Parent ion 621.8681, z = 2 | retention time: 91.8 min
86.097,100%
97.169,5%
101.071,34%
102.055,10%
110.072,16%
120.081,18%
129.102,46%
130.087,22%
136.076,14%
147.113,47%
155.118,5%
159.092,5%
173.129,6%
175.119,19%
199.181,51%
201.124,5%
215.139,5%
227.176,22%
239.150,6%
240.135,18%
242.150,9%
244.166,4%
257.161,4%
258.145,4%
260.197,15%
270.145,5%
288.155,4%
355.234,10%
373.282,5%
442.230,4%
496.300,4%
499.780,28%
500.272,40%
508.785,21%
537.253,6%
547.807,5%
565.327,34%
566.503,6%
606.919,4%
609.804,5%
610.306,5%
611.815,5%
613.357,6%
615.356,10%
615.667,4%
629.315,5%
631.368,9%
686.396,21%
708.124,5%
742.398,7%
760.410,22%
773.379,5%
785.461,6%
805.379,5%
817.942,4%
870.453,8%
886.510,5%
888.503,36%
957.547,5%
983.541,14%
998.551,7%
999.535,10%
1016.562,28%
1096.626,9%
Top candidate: LLQKEEELLK
Assignment confidence: firm
Modified residues: none; Formula: C56H99N13O18; Monoisotopic mass: 1241.7231 Da; Precursor error: -1.2 ppm; Cleavages seen: 8 of 9
Marked peaks: 86.097 is immonium L/I, 199.181 is a2, 147.113 is y1, 129.102 is y1-H2O, 500.272 is y8-NH3²⁺, 888.503 is y7, 101.071 is immonium Q, 565.327 is y9²⁺, 1016.562 is y8, 499.780 is y8-H2O²⁺, 227.176 is b2, 130.087 is y1-NH3, 760.410 is y6, 508.785 is y8²⁺, 240.135 is int KE-H2O, 260.197 is y2, 983.541 is b8, 355.234 is b3, 102.055 is immonium E, 999.535 is y8-NH3, 1096.626 is b9, 242.150 is int LQ, 631.368 is y5, 870.453 is b7, 742.398 is y6-H2O, 998.551 is y8-H2O, 613.357 is precursor-NH3²⁺, 373.282 is y3, 257.161 is int QK, 258.145 is int KE

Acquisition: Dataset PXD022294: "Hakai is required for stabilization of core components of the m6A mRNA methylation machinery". Biological source: Drosophila melanogaster. Sample conditions: strain: S2R+; material: cells; genotype: control knockdown (lacZ dsRNA). The proteins underwent trypsin digestion. Run on Q Exactive Plus, fragmented with HCD.